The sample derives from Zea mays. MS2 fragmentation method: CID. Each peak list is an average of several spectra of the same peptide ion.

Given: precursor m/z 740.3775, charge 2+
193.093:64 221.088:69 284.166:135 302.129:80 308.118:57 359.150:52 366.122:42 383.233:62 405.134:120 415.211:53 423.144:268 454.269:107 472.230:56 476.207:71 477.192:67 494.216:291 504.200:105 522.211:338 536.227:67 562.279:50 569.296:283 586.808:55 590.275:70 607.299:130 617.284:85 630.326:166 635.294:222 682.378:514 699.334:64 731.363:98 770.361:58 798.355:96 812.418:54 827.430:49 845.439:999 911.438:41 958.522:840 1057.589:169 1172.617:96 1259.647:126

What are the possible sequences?
GYSDVLYLDAVHK (99%)

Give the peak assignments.
* 845.439 = y7
* 958.522 = y8
* 682.378 = y6
* 522.211 = b5
* 494.216 = a5
* 569.296 = y5
* 423.144 = b4
* 635.294 = b6
* 1057.589 = y9
* 630.326 = y11++
* 284.166 = y2
* 607.299 = a6
* 1259.647 = y11
* 405.134 = b4-H2O
* 454.269 = y4
* 504.200 = b5-H2O
* 731.363 = precursor-H2O++
* 1172.617 = y10
* 798.355 = b7
* 617.284 = b6-H2O
* 302.129 = internal SDV
* 221.088 = b2
* 193.093 = a2
* 383.233 = y3
* 770.361 = a7
* 308.118 = b3
* 586.808 = y10++
* 415.211 = internal SDVL
* 827.430 = y7-H2O
* 366.122 = internal YSD
* 911.438 = b8

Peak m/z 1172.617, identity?
m/z 1172.617 is y10: the last 10 residues (DVLYLDAVHK), charge 1+.

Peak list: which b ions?
b2, b3, b4, b5, b6, b7 and b8.